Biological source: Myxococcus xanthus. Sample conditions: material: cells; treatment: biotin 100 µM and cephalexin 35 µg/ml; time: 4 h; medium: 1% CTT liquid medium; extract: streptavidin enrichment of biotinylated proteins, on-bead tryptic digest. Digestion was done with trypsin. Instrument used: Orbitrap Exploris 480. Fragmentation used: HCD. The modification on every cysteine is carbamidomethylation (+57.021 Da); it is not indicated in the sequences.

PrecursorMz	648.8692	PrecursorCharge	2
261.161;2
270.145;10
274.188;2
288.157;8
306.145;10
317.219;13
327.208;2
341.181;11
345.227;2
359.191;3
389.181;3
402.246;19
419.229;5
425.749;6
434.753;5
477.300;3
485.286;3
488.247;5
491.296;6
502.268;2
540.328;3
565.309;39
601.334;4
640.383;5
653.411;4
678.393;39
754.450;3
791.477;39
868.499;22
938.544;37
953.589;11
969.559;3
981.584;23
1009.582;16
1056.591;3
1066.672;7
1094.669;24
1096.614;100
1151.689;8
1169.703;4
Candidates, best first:
1. TVSAFLLYGAVR (prob. 0.99)
Elemental formula: C61H97N15O16
Explained intensity: 69%
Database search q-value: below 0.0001
Fragment ions: 274.188 y2+ | 345.227 y3+ | 402.246 y4+ | 565.309 y5+ | 678.393 y6+ | 791.477 y7+ | 938.544 y8+ | 1009.582 y9+ | 1096.614 y10+ | 288.157 b3+ | 359.191 b4+ | 270.145 b3-H2O+ | 341.181 b4-H2O+ | 488.247 b5-H2O+ | 601.334 b6-H2O+ | 261.161 internal FL | 306.145 internal SAF | 419.229 internal SAFL
Probably co-isolated: GRLNVLTNILGK (2+), giving 317.219 y3+ | 540.328 b5+ | 653.411 b6+ | 868.499 b8+ | 981.584 b9+ | 1094.669 b10+ | 1151.689 b11+